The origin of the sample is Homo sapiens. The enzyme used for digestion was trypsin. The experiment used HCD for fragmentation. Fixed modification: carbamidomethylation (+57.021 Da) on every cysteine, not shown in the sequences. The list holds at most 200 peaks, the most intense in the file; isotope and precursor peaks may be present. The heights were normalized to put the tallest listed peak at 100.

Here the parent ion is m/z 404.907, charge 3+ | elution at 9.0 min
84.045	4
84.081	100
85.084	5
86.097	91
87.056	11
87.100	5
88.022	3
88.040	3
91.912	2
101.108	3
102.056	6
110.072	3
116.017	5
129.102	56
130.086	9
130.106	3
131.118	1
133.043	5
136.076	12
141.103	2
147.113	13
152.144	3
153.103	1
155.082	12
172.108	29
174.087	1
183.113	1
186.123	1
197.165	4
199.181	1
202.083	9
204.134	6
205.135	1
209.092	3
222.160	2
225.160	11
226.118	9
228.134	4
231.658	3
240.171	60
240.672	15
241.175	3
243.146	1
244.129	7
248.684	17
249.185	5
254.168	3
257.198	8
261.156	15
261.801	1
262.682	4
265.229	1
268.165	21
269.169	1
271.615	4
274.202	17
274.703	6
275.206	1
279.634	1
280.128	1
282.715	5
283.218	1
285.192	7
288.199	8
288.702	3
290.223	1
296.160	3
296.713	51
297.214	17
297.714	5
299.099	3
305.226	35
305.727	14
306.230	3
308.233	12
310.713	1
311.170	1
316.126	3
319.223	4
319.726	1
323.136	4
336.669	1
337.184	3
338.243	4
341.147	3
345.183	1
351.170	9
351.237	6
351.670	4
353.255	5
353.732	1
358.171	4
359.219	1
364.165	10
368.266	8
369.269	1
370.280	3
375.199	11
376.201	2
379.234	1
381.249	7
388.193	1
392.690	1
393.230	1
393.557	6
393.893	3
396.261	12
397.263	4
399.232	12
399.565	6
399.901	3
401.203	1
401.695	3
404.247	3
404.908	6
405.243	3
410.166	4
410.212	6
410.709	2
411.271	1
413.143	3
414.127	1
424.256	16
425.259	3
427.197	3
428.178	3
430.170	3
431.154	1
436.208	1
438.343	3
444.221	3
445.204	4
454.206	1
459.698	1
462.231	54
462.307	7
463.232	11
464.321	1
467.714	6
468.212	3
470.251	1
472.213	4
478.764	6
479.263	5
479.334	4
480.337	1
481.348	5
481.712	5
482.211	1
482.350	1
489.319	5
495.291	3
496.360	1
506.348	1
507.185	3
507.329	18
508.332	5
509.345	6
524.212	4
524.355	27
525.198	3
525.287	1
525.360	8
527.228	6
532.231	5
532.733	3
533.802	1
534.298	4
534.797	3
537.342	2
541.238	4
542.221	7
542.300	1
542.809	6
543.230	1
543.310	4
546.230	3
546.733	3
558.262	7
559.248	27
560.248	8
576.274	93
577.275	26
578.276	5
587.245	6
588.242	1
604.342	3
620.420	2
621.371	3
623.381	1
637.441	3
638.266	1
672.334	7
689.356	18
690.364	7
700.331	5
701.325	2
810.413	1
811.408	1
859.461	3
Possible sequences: {"KKPGLLNSNNK": "very strong"}
Calculated monoisotopic mass: 1211.6986 Da
Explained intensity: 59%
Protein: MYND-type zinc finger-containing chromatin reader ZMYND8 (ZMYND8, Q9ULU4)
Residues: 46-56
Organism: Homo sapiens
Fragment annotation: K-NH3 immonium at 84.081 | y5 at 576.274 | L/I immonium at 86.097 | b2-NH3 at 240.171 | b2 2+ at 129.102 | y4 at 462.231 | y5-NH3 at 559.248 | b5 at 524.355 | y5 isotope at 577.275 | internal PGL at 268.165 | b5-NH3 at 507.329 | y6 at 689.356 | y2 at 261.156 | y1 at 147.113 | internal KPGL at 396.261 | internal PG at 155.082 | prec-NH3 3+ at 399.232 | y3 at 375.199 | N immonium at 87.056 | y4 isotope at 463.232 | internal NS at 202.083 | y1-NH3 at 130.086 | b5 isotope at 525.360 | y5-NH3 isotope at 560.248 | b2 at 257.198 | y2-NH3 at 244.129 | internal PGLL at 381.249 | y6-NH3 at 672.334 | y5-H2O at 558.262 | y6 isotope at 690.364 | y9 2+ at 478.764 | prec-NH3 3+ isotope at 399.565 | prec 3+ at 404.908 | y10 2+ at 542.809 | K-NH3 immonium isotope at 85.084 | b5-NH3 isotope at 508.332 | y5 2nd isotope at 578.276 | L/I immonium isotope at 87.100 | y9 2+ isotope at 479.263 | y10-NH3 2+ at 534.298 | internal LN at 228.134 | b5 2+ at 262.682 | y4-NH3 at 445.204 | y10 2+ isotope at 543.310 | y3-NH3 at 358.171 | internal KPGL isotope at 397.263 | b6 2+ at 319.223 | internal NSN at 316.126 | y10-NH3 2+ isotope at 534.797 | b5-NH3 2+ at 254.168 | a1 at 101.108 | y4-H2O at 444.221 | prec-NH3 3+ 2nd isotope at 399.901 | b6 at 637.441 | internal NSNN at 430.170 | internal PGLLN at 495.291 | prec 3+ isotope at 405.243 | b2-NH3 isotope at 241.175 | y8 at 859.461 | y3 isotope at 376.201 | internal PGL isotope at 269.169 | b5-H2O at 506.348 | y6-NH3 2+ at 336.669 | y5-NH3 2+ at 280.128 | a5 at 496.360 | b4 at 411.271 | internal NS-CO at 174.087 | y9-NH3 2+ at 470.251 | b10 2+ at 533.802 | y6 2+ at 345.183 | y5-H2O 2+ at 279.634 | b6-NH3 2+ at 310.713 | y2-H2O at 243.146 | b10-NH3 2+ at 525.287 | b6 2+ isotope at 319.726